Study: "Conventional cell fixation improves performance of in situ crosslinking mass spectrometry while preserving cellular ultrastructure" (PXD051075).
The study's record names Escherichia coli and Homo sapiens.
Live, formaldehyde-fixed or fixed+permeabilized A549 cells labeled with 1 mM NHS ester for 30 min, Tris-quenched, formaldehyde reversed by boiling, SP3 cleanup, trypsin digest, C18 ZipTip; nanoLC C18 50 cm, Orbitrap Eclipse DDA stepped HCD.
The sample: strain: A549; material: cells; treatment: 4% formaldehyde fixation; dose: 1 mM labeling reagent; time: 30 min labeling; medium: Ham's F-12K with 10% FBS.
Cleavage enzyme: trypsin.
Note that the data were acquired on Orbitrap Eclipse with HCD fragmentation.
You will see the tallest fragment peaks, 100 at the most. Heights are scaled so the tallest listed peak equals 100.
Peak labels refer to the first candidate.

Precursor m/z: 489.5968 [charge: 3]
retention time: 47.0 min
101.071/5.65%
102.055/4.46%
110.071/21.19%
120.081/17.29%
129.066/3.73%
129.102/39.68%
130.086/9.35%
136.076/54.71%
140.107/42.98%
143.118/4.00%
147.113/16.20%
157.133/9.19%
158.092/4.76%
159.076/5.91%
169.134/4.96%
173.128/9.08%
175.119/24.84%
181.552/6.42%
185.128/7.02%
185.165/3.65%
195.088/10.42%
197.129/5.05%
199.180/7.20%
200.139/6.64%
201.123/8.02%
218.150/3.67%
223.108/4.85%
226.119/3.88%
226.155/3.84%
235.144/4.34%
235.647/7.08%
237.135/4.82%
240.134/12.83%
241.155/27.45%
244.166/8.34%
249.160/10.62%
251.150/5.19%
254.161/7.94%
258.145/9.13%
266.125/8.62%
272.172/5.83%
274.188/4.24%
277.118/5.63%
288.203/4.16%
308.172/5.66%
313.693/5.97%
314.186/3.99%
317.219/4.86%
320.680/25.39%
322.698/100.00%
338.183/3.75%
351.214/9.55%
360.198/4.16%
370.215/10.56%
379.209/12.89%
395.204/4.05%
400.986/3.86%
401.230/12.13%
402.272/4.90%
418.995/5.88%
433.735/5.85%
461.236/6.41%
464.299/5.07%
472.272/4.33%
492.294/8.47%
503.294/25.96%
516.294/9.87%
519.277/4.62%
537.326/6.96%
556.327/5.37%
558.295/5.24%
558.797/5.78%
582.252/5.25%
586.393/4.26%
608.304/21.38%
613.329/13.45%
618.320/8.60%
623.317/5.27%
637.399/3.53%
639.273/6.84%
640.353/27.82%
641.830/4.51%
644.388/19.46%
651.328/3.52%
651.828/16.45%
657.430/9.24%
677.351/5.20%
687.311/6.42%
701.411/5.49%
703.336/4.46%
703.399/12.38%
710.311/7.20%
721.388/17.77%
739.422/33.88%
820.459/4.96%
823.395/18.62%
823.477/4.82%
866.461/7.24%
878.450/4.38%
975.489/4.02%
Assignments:
mz,ion
147.113,y1 +K
244.166,y2 +P
644.388,y5 +PRF
322.698,y5++
975.489,y8 +SED
641.830,y11++ +GHL
677.351,y12++ +A
185.128,b2 +LA
379.209,b4 +GH
492.294,b5 +L
823.395,b8 +SED
129.102,y1-H2O
130.086,y1-NH3
226.155,y2-H2O
314.186,y5-NH3++
651.828,b12-H2O++
157.133,a2
351.214,a4
464.299,a5
266.125,AGH internal
308.172,GHL internal
338.183,HLS internal
395.204,GHLS internal
401.230,PRF internal
102.055,immonium E
110.071,immonium H
120.081,immonium F
Best hit: LAGHLSEDPRFPK
Confidence: 99%
Chemical formula: C66H103N19O19 | Monoisotopic mass: 1465.7678 Da | Precursor mass error: +0.6 ppm | Share of listed intensity explained: 35% | Bond coverage: 7 of 12 | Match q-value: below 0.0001 | Protein match: Sulfhydryl oxidase 2 (QSOX2, Q6ZRP7) | Residues: 515-527